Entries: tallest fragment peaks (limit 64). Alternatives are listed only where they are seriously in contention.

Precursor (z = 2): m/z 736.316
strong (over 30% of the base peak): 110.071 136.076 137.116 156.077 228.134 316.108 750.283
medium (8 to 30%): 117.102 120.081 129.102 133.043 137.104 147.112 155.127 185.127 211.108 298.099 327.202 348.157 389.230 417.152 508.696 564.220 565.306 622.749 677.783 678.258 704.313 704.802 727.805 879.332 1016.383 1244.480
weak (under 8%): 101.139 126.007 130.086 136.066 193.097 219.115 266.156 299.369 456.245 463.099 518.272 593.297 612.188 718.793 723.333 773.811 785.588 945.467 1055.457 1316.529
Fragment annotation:
y1 +H 156.077
y2 +C(cam) 316.108
y3 +T 417.152
y4 +F 564.220
y6 +GE 750.283
y7 +E 879.332
y8 +H 1016.383
y8 2+ 508.696
y10 +VE 1244.480
y10 2+ 622.749
b2 +VQ 228.134
b3 +V 327.202
b4 +E 456.245
b5 +H 593.297
b9 1055.457
b11 +TC(cam) 1316.529
y11-H2O 2+ 677.783
y11-NH3 2+ 678.258
b2-NH3 211.108
a5 565.306
precursor-NH3 2+ 727.805
imm(H) 110.071
imm(F) 120.081
imm(C(cam)) 133.043
Shortlist:
1. VQVEHEGEFTC(cam)H [0.99]
Modified residues: carbamidomethylation on C11
Cleavages seen: 9 of 11
Protein's organism: Homo sapiens
Stretches of unproven order: V1-Q2, G7-E8

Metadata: The sample originates from Homo sapiens. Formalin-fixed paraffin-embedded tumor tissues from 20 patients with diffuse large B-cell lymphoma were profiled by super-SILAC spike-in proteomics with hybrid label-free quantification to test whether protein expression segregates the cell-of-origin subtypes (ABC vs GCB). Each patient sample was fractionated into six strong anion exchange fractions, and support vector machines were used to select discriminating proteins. Recorded for this sample: material: formalin-fixed paraffin-embedded tumor tissue; clinical group: diffuse large B-cell lymphoma; mixed: patient tumor and super-SILAC cell line standard; extract: tryptic peptides, strong anion exchange fractionation. Peptides were fragmented with HCD.